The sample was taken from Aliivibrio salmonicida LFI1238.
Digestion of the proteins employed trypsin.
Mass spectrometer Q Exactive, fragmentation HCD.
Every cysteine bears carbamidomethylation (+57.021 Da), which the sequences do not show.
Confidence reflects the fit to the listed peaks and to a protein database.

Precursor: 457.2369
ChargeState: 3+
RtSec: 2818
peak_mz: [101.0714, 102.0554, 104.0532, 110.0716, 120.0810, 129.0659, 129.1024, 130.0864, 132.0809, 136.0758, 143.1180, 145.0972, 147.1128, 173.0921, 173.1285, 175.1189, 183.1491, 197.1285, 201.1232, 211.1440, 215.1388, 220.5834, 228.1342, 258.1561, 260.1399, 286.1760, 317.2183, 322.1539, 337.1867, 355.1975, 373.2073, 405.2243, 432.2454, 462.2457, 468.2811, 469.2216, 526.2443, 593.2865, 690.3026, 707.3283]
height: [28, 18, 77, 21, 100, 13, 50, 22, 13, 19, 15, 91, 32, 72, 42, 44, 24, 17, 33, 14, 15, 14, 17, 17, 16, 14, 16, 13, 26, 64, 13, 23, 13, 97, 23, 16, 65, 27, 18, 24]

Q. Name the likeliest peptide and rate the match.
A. TALSILNMGFM(+15.99)R
Reliability: almost certain
Other possibilities: n/a

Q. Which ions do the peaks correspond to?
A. 120.0810 [immonium F], 462.2457 [y4-CH4SO+], 145.0972 [a2+], 104.0532 [immonium M], 173.0921 [b2+], 526.2443 [y4+], 355.1975 [b4-H2O+], 175.1189 [y1+], 173.1285 [internal LS-CO], 201.1232 [internal LS], 593.2865 [y5-CH4SO+], 707.3283 [y6-CH4SO+], 468.2811 [b5-H2O+], 405.2243 [y3-CH4SO+], 228.1342 [internal LN], 258.1561 [y2-CH4SO+], 469.2216 [y3+], 286.1760 [b3+], 373.2073 [b4+], 322.1539 [y2+]

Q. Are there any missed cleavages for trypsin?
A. No.